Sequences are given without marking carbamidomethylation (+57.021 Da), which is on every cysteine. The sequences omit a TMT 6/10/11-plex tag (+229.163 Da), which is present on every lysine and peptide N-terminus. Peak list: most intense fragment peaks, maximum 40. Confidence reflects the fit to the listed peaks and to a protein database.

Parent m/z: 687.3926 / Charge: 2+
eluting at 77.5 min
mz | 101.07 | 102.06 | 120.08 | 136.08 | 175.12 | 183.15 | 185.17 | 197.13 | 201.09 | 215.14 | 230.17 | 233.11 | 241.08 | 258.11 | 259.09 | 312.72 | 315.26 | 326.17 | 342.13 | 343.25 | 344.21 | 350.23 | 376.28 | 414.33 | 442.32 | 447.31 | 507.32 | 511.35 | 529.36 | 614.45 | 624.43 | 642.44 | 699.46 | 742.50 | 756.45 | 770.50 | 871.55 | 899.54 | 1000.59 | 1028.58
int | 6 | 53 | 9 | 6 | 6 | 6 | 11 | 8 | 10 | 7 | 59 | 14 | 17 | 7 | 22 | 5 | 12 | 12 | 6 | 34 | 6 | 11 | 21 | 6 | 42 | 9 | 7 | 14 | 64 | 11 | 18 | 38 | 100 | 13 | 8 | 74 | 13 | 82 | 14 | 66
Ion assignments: y2 +VD 233.11 | b1 +L 343.25 | b2 +V 442.32 | b3 +S 529.36 | b4 +I 642.44 | b5 +G 699.46 | b6 +A 770.50 | b7 +E 899.54 | b8 +E 1028.58 | b3-H2O 511.35 | b4-H2O 624.43 | a1 315.26 | a2 414.33 | a4 614.45 | a6 742.50 | a7 871.55 | a8 1000.59 | int. AE 201.09 | int. EE-H2O 241.08 | int. GAE 258.11 | int. EE 259.09 | imm. E 102.06 | whole tag 230.17
Shortlist:
- LVSIGAEEIVD (confidence 99%)
Elemental formula: C58[13C]4H105N12[15N]O21 | Mass error: +3.9 ppm | Share of listed intensity explained: 85% | Backbone bonds with an ion: 9 of 10 | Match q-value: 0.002 | Measured neutral mass: 1372.771 Da | Termini: one end was not made by the enzyme | Order taken from the database: V10-D11

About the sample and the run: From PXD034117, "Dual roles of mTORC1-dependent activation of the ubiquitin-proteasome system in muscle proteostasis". This one is from Mus musculus. The sample: material: skeletal muscle. Proteins were digested with trypsin. Data were collected on Q Exactive HF.